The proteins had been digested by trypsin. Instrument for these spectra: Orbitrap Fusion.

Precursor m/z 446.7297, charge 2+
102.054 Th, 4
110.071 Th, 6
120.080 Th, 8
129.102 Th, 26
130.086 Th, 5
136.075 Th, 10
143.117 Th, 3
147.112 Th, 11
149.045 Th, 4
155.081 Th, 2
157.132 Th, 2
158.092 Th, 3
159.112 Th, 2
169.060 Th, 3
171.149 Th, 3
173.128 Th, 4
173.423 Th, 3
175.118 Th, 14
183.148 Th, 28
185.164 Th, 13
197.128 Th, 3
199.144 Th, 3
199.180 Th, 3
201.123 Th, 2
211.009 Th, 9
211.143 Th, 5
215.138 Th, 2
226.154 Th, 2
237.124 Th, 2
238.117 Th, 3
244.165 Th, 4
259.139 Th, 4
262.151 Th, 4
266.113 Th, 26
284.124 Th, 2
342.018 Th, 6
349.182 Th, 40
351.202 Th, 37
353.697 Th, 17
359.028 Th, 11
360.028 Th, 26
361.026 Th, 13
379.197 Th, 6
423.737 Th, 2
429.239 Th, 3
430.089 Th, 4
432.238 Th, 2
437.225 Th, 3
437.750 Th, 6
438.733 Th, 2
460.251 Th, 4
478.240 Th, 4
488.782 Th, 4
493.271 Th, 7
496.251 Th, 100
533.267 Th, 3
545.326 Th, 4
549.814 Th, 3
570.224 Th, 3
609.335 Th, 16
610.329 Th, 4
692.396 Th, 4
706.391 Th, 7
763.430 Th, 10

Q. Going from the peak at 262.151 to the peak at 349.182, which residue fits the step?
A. The observed gap, 87.031, agrees with the residue mass of serine (S), 87.032.

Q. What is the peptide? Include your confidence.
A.
- EGPIFSSR (confidence 0.99)

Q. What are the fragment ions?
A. [(175.12, "y1"), (262.15, "y2"), (349.18, "y3"), (496.25, "y4"), (609.34, "y5"), (706.39, "y6"), (353.70, "y6²⁺"), (284.12, "b3"), (158.09, "y1-NH3"), (478.24, "y4-H2O"), (169.06, "b2-H2O"), (266.11, "b3-H2O"), (379.20, "b4-H2O"), (102.05, "a1"), (155.08, "internal GP"), (183.15, "internal PI-CO"), (211.14, "internal PI"), (120.08, "imm(F)")]

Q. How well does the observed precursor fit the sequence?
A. The m/z should be 446.7298 in theory, so the error is -0.2 ppm.